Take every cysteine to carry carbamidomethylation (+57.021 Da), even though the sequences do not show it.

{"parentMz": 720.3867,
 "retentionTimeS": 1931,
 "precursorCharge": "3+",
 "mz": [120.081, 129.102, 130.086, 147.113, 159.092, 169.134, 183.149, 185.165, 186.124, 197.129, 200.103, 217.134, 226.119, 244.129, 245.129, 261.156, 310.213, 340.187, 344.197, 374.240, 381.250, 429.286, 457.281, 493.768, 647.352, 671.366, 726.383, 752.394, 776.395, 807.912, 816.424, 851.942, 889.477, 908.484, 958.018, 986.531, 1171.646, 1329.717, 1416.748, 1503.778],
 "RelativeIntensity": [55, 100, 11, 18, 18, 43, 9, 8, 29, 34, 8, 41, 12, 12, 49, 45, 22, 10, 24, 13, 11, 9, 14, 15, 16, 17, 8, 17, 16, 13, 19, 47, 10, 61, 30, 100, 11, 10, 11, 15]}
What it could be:
1. FPVLAQSSGTGKPLESWINK: 0.99
Calculated monoisotopic mass: 2158.1423 Da
Mass error: -1.8 ppm
Explained intensity: 97%
Cleavages seen: 16 of 19
Protein match: mRNA-decapping enzyme 1B (DCP1B, Q8IZD4)
Precursor neutral mass: 2158.138 Da
Peak identities: 129.102 y1-H2O, 986.531 y8, 908.484 y17(2+), 120.081 immonium F, 245.129 b2, 851.942 y16(2+), 261.156 y2, 169.134 int(PV-CO), 217.134 a2, 197.129 int(PV), 958.018 y18(2+), 186.124 int(GK), 344.197 b3, 310.213 int(PVL), 816.424 y15(2+), 159.092 immonium W, 147.113 y1, 671.366 y19(3+), 752.394 y14(2+), 776.395 y6, 647.352 y5, 493.768 y8(2+), 1503.778 y14, 457.281 b4, 374.240 y3, 807.912 y15-NH3(2+), 244.129 y2-NH3, 1171.646 y10, 1416.748 y13, 381.250 int(PVLA), 130.086 y1-NH3, 1329.717 y12, 340.187 int(PLE), 889.477 y7, 429.286 a4, 726.383 b7-NH3, 200.103 int(AQ)

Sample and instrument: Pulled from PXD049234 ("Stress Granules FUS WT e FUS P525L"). Biological source: Homo sapiens. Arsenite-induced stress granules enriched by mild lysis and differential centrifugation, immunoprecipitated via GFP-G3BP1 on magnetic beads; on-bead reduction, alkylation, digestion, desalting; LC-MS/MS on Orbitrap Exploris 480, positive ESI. Sample details: material: stress granule immunoprecipitate; genotype: FUS wild type; treatment: anti-GFP pull-down (GFP-G3BP1); stress: sodium arsenite 0.5 mM. The digesting enzyme was trypsin. Which instrument and fragmentation? Orbitrap Exploris 480 and HCD.